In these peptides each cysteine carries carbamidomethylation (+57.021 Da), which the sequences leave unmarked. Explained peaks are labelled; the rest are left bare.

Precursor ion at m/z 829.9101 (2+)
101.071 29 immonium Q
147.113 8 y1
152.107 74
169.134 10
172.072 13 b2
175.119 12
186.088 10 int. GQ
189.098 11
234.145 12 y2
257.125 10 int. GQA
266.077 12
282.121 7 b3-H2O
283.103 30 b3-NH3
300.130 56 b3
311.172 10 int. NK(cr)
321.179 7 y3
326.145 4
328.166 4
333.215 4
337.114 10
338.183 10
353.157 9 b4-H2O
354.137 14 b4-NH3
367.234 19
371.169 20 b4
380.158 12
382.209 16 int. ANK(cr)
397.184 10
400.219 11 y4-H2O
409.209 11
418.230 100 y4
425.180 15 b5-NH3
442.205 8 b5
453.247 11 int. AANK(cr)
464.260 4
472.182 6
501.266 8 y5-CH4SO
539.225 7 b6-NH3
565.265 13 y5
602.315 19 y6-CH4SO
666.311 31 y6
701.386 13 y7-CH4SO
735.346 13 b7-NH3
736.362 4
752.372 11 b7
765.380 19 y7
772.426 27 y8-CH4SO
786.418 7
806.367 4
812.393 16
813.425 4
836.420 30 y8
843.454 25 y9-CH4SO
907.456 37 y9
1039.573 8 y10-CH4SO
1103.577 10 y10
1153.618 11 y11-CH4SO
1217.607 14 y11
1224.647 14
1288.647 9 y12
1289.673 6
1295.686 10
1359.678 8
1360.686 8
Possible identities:
* NGQAANK(cr)AAVTM(ox)PSSK [99%]
Chemical formula: C68H115N21O25S; Protein's organism: Escherichia coli; Order not fixed by the main ion series: N1-G2

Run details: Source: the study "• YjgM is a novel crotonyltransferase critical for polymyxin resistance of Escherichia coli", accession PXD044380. The sample comes from Escherichia coli. Protein cleavage by trypsin. The mass spectrometer used was Q Exactive, with HCD as the fragmentation method.